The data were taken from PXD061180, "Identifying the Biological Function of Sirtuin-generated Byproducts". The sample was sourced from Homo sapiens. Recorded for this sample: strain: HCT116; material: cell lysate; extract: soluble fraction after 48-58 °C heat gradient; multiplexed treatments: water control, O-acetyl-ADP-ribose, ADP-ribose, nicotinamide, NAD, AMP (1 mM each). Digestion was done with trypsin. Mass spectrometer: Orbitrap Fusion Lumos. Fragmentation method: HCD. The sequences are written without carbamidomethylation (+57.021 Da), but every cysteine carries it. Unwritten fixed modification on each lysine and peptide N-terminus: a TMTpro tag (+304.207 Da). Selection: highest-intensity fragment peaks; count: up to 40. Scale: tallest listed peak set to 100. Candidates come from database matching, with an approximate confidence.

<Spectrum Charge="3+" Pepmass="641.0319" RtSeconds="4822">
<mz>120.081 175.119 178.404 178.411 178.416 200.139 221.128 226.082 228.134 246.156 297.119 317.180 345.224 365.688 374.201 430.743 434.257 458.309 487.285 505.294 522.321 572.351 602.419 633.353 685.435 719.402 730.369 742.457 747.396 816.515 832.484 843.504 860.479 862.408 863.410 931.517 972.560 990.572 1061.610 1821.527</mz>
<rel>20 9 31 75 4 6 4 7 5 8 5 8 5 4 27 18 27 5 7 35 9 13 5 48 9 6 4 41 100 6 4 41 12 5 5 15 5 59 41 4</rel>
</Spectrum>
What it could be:
1. EAQNLAFTGLNLVAR | 0.99
Formula: C79[13C]7H142N22[15N]2O25
Precursor mass error: -0.8 ppm
Bond coverage: 14 of 14
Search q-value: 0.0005
Protein match: ATR-interacting protein (ATRIP, Q8WXE1)
Location: 377-391
Species: Homo sapiens
Order not shown by the fragments: none
Annotation: imm. F = 120.081, y1 = 175.119, internal NL-CO = 200.139, internal NL = 228.134, y2 = 246.156, y3 = 345.224, b1 = 434.257, y4 = 458.309, b2-H2O = 487.285, b2 = 505.294, y5 = 572.351, b3 = 633.353, y6 = 685.435, a4 = 719.402, b4-NH3 = 730.369, y7 = 742.457, b4 = 747.396, a5 = 832.484, y8 = 843.504, b5 = 860.479, b6 = 931.517, y9-H2O = 972.560, y9 = 990.572, y10 = 1061.610